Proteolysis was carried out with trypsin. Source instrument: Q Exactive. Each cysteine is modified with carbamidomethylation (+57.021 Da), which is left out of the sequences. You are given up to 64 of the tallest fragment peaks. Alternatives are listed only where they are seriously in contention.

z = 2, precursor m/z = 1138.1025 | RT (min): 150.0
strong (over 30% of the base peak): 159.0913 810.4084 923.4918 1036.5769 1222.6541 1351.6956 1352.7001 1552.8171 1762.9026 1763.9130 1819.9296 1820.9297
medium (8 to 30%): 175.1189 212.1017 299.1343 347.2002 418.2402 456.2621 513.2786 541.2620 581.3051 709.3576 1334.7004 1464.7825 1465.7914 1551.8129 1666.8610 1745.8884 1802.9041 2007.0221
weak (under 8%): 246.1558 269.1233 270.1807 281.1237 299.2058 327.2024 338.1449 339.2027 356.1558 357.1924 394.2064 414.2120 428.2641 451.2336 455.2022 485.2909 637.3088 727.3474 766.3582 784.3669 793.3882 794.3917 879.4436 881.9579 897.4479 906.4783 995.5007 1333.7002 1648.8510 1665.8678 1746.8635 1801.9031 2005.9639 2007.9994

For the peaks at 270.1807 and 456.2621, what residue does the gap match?
The gap equals 186.0814 and corresponds to tryptophan (W), which has a residue mass of 186.0793.

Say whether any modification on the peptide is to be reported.
None.

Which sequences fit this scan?
1) VGIWGPNSIEWILTQYATAR (0.90)

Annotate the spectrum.
159.0913 immonium W; 175.1189 y1+; 212.1017 internal PN; 246.1558 y2+; 269.1233 internal GPN; 270.1807 b3+; 281.1237 internal PNS-H2O; 299.1343 internal PNS; 347.2002 y3+; 356.1558 internal GPNS; 357.1924 internal GIW; 414.2120 internal GIWG; 418.2402 y4+; 428.2641 a4+; 455.2022 internal WGPN; 456.2621 b4+; 513.2786 b5+; 541.2620 internal PNSIE; 581.3051 y5+; 709.3576 y6+; 810.4084 y7+; 881.9579 y15++; 906.4783 b9-H2O+; 923.4918 y8+; 1036.5769 y9+; 1222.6541 y10+; 1351.6956 y11+; 1352.7001 b12+; 1464.7825 y12+; 1465.7914 b13+; 1551.8129 y13+; 1552.8171 y13+ iso1; 1665.8678 y14+; 1666.8610 y14+ iso1; 1745.8884 y15-NH3+; 1762.9026 y15+; 1763.9130 y15+ iso1; 1802.9041 y16-NH3+; 1819.9296 y16+; 1820.9297 y16+ iso1

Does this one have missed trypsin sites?
Missed sites: 0.

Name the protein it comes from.
Medium-chain acyl-CoA ligase ACSF2, mitochondrial (MEDL_16277, A0A8S3R3R6), residues 777 to 796 (other genes whose proteins hold it: 3).

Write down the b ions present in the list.
b3, b4, b5, b12 and b13.